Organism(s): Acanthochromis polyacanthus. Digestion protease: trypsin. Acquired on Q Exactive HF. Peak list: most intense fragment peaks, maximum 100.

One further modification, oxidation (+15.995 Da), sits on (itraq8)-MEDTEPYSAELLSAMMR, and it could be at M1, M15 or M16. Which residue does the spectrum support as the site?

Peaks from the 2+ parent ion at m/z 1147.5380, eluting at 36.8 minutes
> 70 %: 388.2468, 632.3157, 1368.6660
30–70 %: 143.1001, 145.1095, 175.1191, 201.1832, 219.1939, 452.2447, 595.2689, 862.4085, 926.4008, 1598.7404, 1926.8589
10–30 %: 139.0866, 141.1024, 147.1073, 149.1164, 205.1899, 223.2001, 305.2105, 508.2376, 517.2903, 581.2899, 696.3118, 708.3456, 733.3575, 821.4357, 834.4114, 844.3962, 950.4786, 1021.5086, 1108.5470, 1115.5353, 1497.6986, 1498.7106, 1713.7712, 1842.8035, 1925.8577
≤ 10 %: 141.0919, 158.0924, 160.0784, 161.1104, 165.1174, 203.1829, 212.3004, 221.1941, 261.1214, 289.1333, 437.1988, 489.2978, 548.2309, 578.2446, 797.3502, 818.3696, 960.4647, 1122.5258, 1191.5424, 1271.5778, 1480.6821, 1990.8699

The modification sits at M1, so the peptide is (itraq8)-M(ox)EDTEPYSAELLSAMMR. With the modification on M1 there is a fit to b1+ at 452.2447, y12+ at 1368.6660 and y14+ at 1598.7404; with it on M15 there is not. Agreement with b1+ at 452.2447, y12+ at 1368.6660 and y14+ at 1598.7404 is found for M1 but not for M16.

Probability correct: 99%
Explained peaks:
mz,ion
158.09,y1-NH3+
175.12,y1+
261.12,PY internal
289.13,y2-NH3+
305.21,tag ion
437.20,y3+
452.24,b1+
508.24,y4+
517.29,b2-CH4SO+
548.23,PYSAE internal
578.24,y5-NH3+
581.29,b2+
595.27,y5+
632.32,b3-CH4SO+
696.31,b3+
708.35,y6+
733.36,b4-CH4SO+
797.35,b4+
821.44,y7+
862.41,b5-CH4SO+
926.40,b5+
950.48,y8+
1021.51,y9+
1108.55,y10+
1115.54,p-CH4SO++
1122.53,b7-CH4SO+
1368.67,y12+
1480.68,y13-NH3+
1497.70,y13+
1498.71,y13+ M+1
1598.74,y14+
1713.77,y15+
1842.80,y16+